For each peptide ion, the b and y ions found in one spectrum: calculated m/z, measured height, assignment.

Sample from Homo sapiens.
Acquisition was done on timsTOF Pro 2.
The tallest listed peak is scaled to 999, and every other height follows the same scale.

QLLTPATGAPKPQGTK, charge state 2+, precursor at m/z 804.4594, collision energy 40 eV
```text
1366.7689 <344> (y14)
1253.6848 <324> (y13)
1175.6783 <400> (b12)
1152.6372 <979> (y12)
1078.6255 <152> (b11)
1055.5844 <565> (y11)
984.5473 <682> (y10)
883.4996 <393> (y9)
853.4778 <544> (b9)
826.4781 <276> (y8)
782.4407 <613> (b8)
755.4410 <868> (y7)
624.3715 <455> (b6)
530.2933 <620> (y5)
456.2816 <889> (b4)
355.2340 <489> (b3)
248.1605 <765> (y2)
242.1499 <999> (b2)
```

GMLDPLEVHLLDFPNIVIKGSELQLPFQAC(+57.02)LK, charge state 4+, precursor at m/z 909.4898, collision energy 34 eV
```text
1688.3776 <46> (b30 2+)
1480.7505 <269> (b13)
1386.7539 <238> (b25 2+)
1330.2118 <274> (b24 2+)
1266.1825 <436> (b23 2+)
1218.6552 <355> (b11)
1209.6405 <269> (b22 2+)
1078.1008 <482> (y19 2+)
976.5284 <218> (y8)
902.9688 <461> (b16 2+)
863.4444 <477> (y7)
855.4280 <127> (b8)
846.4267 <533> (b15 2+)
756.3597 <289> (b7)
740.8788 <421> (b13 2+)
667.3447 <345> (b12 2+)
619.3232 <411> (y5)
609.3392 <664> (y10 2+)
488.7679 <563> (y8 2+)
432.2258 <999> (y7 2+)
420.2275 <548> (y3)
417.1802 <314> (b4)
302.1533 <502> (b3)
```

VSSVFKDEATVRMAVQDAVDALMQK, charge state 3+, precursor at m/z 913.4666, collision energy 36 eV
```text
1183.5958 <402> (y21 2+)
1167.0939 <603> (b22 2+)
1110.5519 <362> (b21 2+)
1110.0615 <335> (y20 2+)
1075.0333 <577> (b20 2+)
1064.5259 <496> (b10)
1046.0140 <483> (y19 2+)
967.9857 <442> (b18 2+)
923.9793 <469> (y17 2+)
888.4608 <590> (y16 2+)
875.4655 <744> (y8)
788.4027 <570> (y14 2+)
763.3985 <201> (b7)
761.3901 <738> (b14 2+)
648.3715 <456> (b6)
590.3331 <831> (y5)
406.2119 <603> (y3)
275.1714 <999> (y2)
```

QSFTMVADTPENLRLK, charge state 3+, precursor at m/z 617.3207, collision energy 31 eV
```text
1487.7887 <358> (y13)
1255.7004 <172> (y11)
1156.6321 <351> (y10)
1085.5950 <190> (y9)
970.5680 <233> (y8)
880.3869 <186> (b8)
869.5203 <774> (y7)
861.4482 <258> (y15 2+)
852.4247 <412> (b15 2+)
817.9322 <365> (y14 2+)
772.4676 <240> (y6)
765.3600 <444> (b7)
744.3979 <387> (y13 2+)
694.3229 <333> (b6)
693.8741 <634> (y12 2+)
643.4250 <319> (y5)
628.3539 <999> (y11 2+)
595.2545 <165> (b5)
578.8196 <698> (y10 2+)
543.3011 <555> (y9 2+)
529.3820 <297> (y4)
485.7876 <584> (y8 2+)
464.2140 <415> (b4)
435.2638 <562> (y7 2+)
416.2980 <286> (y3)
363.1663 <154> (b3)
216.0979 <319> (b2)
```

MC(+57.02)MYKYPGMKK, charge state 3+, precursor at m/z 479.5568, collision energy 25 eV
```text
1162.4552 <270> (b9)
1031.4148 <286> (b8)
1014.5441 <483> (y8)
877.3405 <550> (b6)
851.4808 <393> (y7)
723.3858 <999> (y6)
714.2772 <185> (b5)
653.3113 <842> (y10 2+)
586.1823 <258> (b4)
581.7313 <881> (b9 2+)
573.2960 <735> (y9 2+)
560.3225 <870> (y5)
507.7757 <589> (y8 2+)
463.2697 <600> (y4)
439.1739 <359> (b6 2+)
426.2440 <466> (y7 2+)
423.1189 <556> (b3)
292.0784 <640> (b2)
280.6649 <741> (y5 2+)
```

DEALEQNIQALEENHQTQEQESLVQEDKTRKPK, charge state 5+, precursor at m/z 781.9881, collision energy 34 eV
```text
1397.7019 <433> (y23 2+)
1341.1599 <60> (y22 2+)
1225.6060 <653> (b11)
1112.5219 <460> (b10)
1041.4847 <246> (b9)
1022.5371 <559> (y17 2+)
972.0132 <686> (y16 2+)
913.4261 <726> (b8)
907.9839 <480> (y15 2+)
872.5312 <679> (y7)
843.4626 <633> (y14 2+)
800.3421 <952> (b7)
779.4334 <360> (y13 2+)
757.5043 <586> (y6)
714.9121 <666> (y12 2+)
686.2991 <546> (b6)
671.3961 <513> (y11 2+)
614.8541 <813> (y10 2+)
565.3198 <853> (y9 2+)
558.2406 <766> (b5)
429.1980 <999> (b4)
316.1139 <366> (b3)
245.0768 <519> (b2)
244.1656 <673> (y2)
```